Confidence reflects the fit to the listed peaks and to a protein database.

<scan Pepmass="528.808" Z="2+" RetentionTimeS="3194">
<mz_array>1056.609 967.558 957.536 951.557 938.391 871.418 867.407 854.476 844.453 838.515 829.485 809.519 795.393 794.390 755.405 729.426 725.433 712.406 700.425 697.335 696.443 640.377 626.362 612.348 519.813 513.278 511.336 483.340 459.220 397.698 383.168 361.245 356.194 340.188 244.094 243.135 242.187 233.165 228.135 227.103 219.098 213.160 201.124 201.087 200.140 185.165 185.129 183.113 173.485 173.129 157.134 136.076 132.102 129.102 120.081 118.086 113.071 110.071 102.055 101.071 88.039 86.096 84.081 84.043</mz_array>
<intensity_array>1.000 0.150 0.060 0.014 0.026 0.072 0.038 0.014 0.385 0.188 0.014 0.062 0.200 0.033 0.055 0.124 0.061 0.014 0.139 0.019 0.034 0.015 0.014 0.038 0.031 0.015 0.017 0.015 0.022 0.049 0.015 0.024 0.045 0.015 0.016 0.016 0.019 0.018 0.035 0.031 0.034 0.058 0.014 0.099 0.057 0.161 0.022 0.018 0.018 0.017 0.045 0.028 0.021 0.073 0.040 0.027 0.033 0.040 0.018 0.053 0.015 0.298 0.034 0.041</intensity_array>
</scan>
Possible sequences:
* VIDQRLIEA (prob. 0.99)
Modifications: none
Backbone bonds with an ion: 7 of 8
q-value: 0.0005
From protein: YEATS domain-containing protein 2 (YEATS2, Q9ULM3)
Species: Homo sapiens
Precursor neutral mass: 1055.601 Da
Order taken from the database: Q4-R5
Fragment ions: 84.043 is Imm-E-H2O, 86.096 is Imm-L/I, 88.039 is Imm-D, 101.071 is Imm-Q, 102.055 is Imm-E, 185.165 is a2+, 201.087 is y2-H2O+, 213.160 is b2+, 219.098 is y2+, 511.336 is int QRLI, 513.278 is int IDQR, 612.348 is b5+, 712.406 is y6-NH3+, 725.433 is b6+, 729.426 is y6+, 838.515 is b7+, 844.453 is y7+, 957.536 is y8+, 967.558 is b8+, 1056.609 is prec+

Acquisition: In terms of species, the sample is from Homo sapiens. Recorded for this sample: run type: fraction series; strain: SK-N-MC expressing HLA-A*02:01; material: cells; health: Ewing sarcoma; treatment: untreated; extract: HLA class I peptides (bb7.2 immunoprecipitation); fraction: 8. No protease was added before measurement. Tandem mass spectra were obtained on Orbitrap Fusion.